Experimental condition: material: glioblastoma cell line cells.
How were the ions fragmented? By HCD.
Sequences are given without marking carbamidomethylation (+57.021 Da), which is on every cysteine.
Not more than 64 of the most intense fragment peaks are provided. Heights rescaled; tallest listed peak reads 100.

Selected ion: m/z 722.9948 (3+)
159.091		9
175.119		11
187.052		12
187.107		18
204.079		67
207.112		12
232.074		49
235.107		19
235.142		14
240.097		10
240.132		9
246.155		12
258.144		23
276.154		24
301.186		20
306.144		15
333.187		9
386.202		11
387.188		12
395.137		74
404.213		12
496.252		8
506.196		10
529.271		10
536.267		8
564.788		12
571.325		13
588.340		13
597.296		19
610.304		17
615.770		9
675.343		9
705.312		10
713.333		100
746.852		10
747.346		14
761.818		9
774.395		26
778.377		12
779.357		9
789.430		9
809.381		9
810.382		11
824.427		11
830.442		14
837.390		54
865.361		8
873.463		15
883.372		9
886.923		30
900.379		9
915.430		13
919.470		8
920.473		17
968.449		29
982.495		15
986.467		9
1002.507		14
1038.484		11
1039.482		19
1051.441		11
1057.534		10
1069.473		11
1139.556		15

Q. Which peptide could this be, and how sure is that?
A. CAYVYQNEHEVGEAIQEK
Chance of being right: 99%
Other contenders: -

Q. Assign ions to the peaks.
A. 276.154 = y2; 404.213 = y3; 774.395 = y7; 873.463 = y8; 1002.507 = y9; 1139.556 = y10; 837.390 = y14^2; 886.923 = y15^2; 968.449 = y16^2; 232.074 = b2; 395.137 = b3; 258.144 = y2-H2O; 386.202 = y3-H2O; 387.188 = y3-NH3; 746.852 = y13-H2O^2; 747.346 = y13-NH3^2; 204.079 = a2; 207.112 = int. AY-CO; 235.107 = int. AY

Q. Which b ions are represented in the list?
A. b2 and b3.